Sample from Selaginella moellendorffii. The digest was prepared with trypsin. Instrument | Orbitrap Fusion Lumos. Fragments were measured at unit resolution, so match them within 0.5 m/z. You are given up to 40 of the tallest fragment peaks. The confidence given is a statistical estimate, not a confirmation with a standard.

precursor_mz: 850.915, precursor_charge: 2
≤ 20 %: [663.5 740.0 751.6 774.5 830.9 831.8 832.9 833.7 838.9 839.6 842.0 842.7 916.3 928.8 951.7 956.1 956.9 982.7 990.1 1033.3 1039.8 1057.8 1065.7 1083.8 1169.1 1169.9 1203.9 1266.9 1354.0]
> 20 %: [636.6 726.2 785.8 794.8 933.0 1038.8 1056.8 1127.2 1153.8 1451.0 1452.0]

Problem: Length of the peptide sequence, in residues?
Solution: 16 residues.

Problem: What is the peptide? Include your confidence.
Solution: {"(ac)-AHPSLDSTVDSLFGGR": 0.99}

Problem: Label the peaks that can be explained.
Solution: y6 at 636.6; y7 +D at 751.6; y9 +TV at 951.7; y10 +S at 1038.8; y11 +D at 1153.8; y12 +L at 1266.9; y13 +S at 1354.0; y14 +P at 1451.0; y14^2 at 726.2; y15^2 +H at 794.8; b6 at 663.5; b10 at 1065.7; y8-NH3 or b8-H2O at 833.7; precursor-H2O^2 at 842.0; y10 M+1 at 1039.8; y14 M+1 at 1452.0

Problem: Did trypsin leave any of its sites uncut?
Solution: No missed cleavages.

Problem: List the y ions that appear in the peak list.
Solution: y6, y7, y9, y10, y11, y12, y13, y14 and y15.

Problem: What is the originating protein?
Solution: Serine aminopeptidase S33 domain-containing protein (SELMODRAFT_447944, D8T3P7), residues 2 to 17; it is shared, with other genes numbering 1.

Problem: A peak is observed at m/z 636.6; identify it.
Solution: The ion observed at m/z 636.6 is y6. It represents the last 6 residues (SLFGGR), charge 1+.